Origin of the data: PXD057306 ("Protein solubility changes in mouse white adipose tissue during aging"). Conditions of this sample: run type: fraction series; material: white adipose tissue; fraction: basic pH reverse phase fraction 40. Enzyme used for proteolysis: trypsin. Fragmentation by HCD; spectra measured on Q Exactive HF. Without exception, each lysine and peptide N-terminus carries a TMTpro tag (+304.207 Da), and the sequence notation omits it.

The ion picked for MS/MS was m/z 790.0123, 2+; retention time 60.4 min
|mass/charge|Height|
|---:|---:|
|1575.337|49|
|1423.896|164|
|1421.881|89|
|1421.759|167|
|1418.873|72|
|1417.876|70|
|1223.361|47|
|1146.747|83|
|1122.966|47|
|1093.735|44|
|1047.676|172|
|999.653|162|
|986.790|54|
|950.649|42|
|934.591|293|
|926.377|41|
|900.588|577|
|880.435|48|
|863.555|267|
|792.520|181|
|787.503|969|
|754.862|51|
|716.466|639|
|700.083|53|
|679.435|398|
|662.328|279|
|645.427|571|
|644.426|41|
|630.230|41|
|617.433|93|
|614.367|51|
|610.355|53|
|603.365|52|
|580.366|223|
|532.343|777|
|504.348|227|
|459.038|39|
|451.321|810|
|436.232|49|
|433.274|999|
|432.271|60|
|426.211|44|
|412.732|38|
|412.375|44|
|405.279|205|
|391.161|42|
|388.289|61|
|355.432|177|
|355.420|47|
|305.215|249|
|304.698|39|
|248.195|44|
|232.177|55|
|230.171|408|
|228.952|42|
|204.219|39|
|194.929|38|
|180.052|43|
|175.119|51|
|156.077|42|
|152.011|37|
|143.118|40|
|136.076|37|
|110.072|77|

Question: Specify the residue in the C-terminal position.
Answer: Lysine, K.

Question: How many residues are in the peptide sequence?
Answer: Number of residues: 9.

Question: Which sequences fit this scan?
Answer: QVLAAIVEK (99%)

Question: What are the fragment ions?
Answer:
  451.321 y1
  580.366 y2
  679.435 y3
  792.520 y4
  863.555 y5
  934.591 y6
  1047.676 y7
  1146.747 y8
  433.274 b1
  532.343 b2
  645.427 b3
  716.466 b4
  787.503 b5
  900.588 b6
  999.653 b7
  405.279 a1
  504.348 a2
  617.433 a3
  305.215 cleaved tag

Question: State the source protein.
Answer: Phosphoacetylglucosamine mutase (Pgm3, Q9CYR6), residues 104 to 112.

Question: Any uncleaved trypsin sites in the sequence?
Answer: No site was missed.

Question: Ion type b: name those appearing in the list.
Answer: b1, b2, b3, b4, b5, b6 and b7.

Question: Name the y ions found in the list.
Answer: y1, y2, y3, y4, y5, y6, y7 and y8.